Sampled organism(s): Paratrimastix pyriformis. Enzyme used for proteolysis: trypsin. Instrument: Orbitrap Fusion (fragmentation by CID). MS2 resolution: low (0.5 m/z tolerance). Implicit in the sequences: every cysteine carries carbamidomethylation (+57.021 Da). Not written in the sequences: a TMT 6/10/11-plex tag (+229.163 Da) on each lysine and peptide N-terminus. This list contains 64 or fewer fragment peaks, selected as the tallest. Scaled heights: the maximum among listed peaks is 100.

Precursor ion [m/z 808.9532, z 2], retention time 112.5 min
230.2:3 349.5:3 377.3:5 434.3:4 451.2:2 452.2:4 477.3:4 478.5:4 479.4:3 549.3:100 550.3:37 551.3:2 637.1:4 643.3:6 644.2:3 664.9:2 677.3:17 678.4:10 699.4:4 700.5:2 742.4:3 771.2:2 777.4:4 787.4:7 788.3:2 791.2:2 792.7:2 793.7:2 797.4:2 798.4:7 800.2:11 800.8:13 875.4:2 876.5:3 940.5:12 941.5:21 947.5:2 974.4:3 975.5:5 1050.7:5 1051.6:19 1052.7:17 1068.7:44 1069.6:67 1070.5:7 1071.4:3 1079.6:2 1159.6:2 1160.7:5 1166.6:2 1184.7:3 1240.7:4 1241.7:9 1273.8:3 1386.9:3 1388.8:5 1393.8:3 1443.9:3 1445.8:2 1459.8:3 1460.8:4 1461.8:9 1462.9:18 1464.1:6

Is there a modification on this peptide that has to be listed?
None.

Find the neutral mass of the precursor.
Applying (m/z − 1.00728) × 2 yields 1615.892 Da.

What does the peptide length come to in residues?
It contains 13 residues.

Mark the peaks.
377.3 b1, 434.3 b2, 549.3 b3, 550.3 b3 M+1, 643.3 y6, 644.2 y6 M+1, 677.3 b4, 678.4 b4 M+1, 742.4 y7, 800.2 prec-18^2+, 800.8 prec-17^2+, 875.4 b6, 940.5 y9, 974.4 b7, 1051.6 y10-17, 1068.7 y10, 1159.6 b9, 1166.6 y11-17, 1240.7 y12

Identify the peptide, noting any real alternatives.
FGDQPTVGQLLGR (confidence 0.99)

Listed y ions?
y6, y7, y9, y10 and y12.